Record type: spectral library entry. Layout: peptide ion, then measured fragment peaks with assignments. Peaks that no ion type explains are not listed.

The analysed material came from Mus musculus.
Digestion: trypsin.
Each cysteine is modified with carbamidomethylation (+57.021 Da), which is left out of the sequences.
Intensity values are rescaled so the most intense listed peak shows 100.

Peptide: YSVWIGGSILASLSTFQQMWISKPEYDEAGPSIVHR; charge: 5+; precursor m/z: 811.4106
101.0712   19 <Q immonium>
120.0809   100 <F immonium>
136.0755   55 <Y immonium>
159.0916   60 <W immonium>
173.1291   33 <internal SI-CO>
175.1192   33 <y1>
201.1227   27 <internal SI>
216.1350   25 <internal SK>
233.0913   17 <b2-H2O>
251.1010   17 <b2>
276.1328   21 <internal FQ>
286.1547   14 <internal VW>
312.1776   16 <y2>
332.1600   33 <b3-H2O>
350.1704   14 <b3>
354.7123   30 <y6²⁺>
383.2218   27 <y7²⁺>
411.2448   24 <y3>
536.2479   23 <b4>
649.3312   25 <b5>
708.4207   49 <y6>
735.3522   47 <y13²⁺>
765.4391   64 <y7>
799.4044   26 <y14²⁺>
832.3977   26 <b8-H2O>
834.4011   14 <y15-NH3²⁺>
836.4668   40 <y8>
842.9185   47 <y15²⁺>
850.3986   14 <b8>
899.4685   38 <y16²⁺>
945.4823   32 <b9-H2O>
963.4810   26 <b9>
965.5106   23 <y9>
992.4949   67 <y17²⁺>
1058.0210   42 <y18²⁺>
1080.5413   16 <y10>
1113.5330   16 <y19-NH3²⁺>
1122.0510   26 <y19²⁺>
1177.5664   21 <y20-NH3²⁺>
1186.0789   17 <y20²⁺>
1259.6113   19 <y21²⁺>
1353.6385   14 <y23²⁺>
1469.6874   43 <y13>
Estimated confidence: secure

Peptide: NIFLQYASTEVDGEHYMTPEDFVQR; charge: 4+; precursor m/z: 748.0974
101.0712   14 <Q immonium>
102.0551   9 <E immonium>
110.0715   18 <H immonium>
120.0809   43 <F immonium>
136.0757   46 <Y immonium>
175.1192   17 <y1>
199.1071   8 <internal TP>
200.1392   100 <a2>
227.1019   7 <internal PE>
228.1339   42 <b2>
231.0968   7 <internal TE>
233.1648   16 <internal IF-CO>
242.1488   9 <internal LQ>
261.1585   12 <internal IF>
286.1487   5 <y2-NH3>
292.1290   5 <internal QY>
301.1274   6 <internal HY>
303.1785   7 <y2>
324.1295   7 <internal GEH>
342.1287   8 <internal PED>
375.2019   33 <b3>
389.2179   17 <internal FLQ>
402.2459   12 <y3>
439.1569   5 <internal DGEH>
445.7216   27 <y7²⁺>
488.2853   11 <b4>
549.3139   31 <y4>
616.3518   10 <b5>
664.3418   22 <y5>
711.8264   10 <y11²⁺>
779.4111   11 <b6>
793.3829   14 <y6>
804.8673   10 <y13²⁺>
862.3705   8 <y14²⁺>
862.8730   12 <y14²⁺ M+1>
890.4347   56 <y7>
911.9142   11 <y15²⁺>
976.4253   5 <y16²⁺>
976.9299   10 <y16²⁺ M+1>
991.4850   23 <y8>
1018.4262   6 <y17-NH3²⁺>
1070.4611   8 <y18²⁺>
1070.9722   18 <y18²⁺ M+1>
1105.9789   6 <y19²⁺>
1106.4850   9 <y19²⁺ M+1>
1122.5199   25 <y9>
1285.5828   17 <y10>
Estimated confidence: secure

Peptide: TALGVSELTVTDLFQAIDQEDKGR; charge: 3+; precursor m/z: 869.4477
101.0714   22 <Q immonium>
120.0808   33 <F immonium>
145.0971   68 <a2>
173.0920   100 <b2>
187.1433   17 <internal LT-CO>
201.1223   21 <internal TV>
215.1384   21 <internal LT>
217.0822   25 <internal SE>
232.1392   17 <y2>
286.1800   18 <b3>
325.1846   23 <b4-H2O>
330.1635   18 <internal SEL>
341.2181   58 <internal ALGV>
343.1972   46 <b4>
360.2354   42 <y3>
424.2538   15 <b5-H2O>
431.2130   18 <internal SELT>
710.3680   19 <y12²⁺>
732.3648   44 <y6>
818.4037   35 <y14²⁺>
847.3918   52 <y7>
918.4549   41 <y16²⁺>
960.4747   35 <y8>
975.0016   33 <y17²⁺>
1031.5081   63 <y9>
1039.5142   19 <y18²⁺>
1074.5280   15 <y19-NH3²⁺>
1083.0392   64 <y19²⁺>
1142.5411   17 <y10-NH3>
1159.5656   33 <y10>
1161.0779   31 <y21²⁺>
1306.6331   45 <y11>
1419.7264   26 <y12>
1534.7684   22 <y13>
1635.7983   53 <y14>
Estimated confidence: secure

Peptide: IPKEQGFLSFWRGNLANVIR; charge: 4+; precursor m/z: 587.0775
102.0552   9 <E immonium>
120.0810   67 <F immonium>
159.0914   24 <W immonium>
173.1284   5 <internal LS-CO>
175.1191   22 <y1>
183.1489   6 <a2>
201.1235   5 <internal LS>
214.1178   5 <internal NV>
226.1551   16 <internal PK>
288.2013   9 <y2>
355.1992   9 <internal PKE>
387.2700   6 <y3>
501.3140   23 <y4>
572.3499   7 <y5>
599.8458   21 <y10²⁺>
673.3773   27 <y11²⁺>
687.3479   12 <internal PKEQGF>
708.3790   7 <y12-NH3²⁺>
712.3967   9 <y18³⁺>
716.8929   100 <y12²⁺>
744.7417   24 <y19³⁺>
745.0742   40 <y19³⁺ M+1>
773.4348   38 <y13²⁺>
783.4076   5 <b7-NH3>
800.4305   14 <b7>
830.9350   9 <b14²⁺>
846.9697   7 <y14²⁺>
856.4935   10 <y8>
875.4752   16 <y15²⁺>
875.9840   20 <y15²⁺ M+1>
887.4628   5 <b15²⁺>
939.5085   14 <y16²⁺>
1004.0334   35 <y17²⁺>
Estimated confidence: secure

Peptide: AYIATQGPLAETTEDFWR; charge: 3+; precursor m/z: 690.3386
102.0551   13 <E immonium>
120.0809   100 <F immonium>
136.0757   84 <Y immonium>
175.1194   34 <y1>
207.1124   41 <a2>
235.1075   41 <b2>
268.1661   11 <internal GPL>
348.1920   18 <b3>
508.2686   24 <y3>
623.2894   22 <y4>
752.3321   25 <y5>
853.3806   27 <y6>
954.4271   30 <y7>
1083.4756   19 <y8>
1154.5066   15 <y9>
Estimated confidence: secure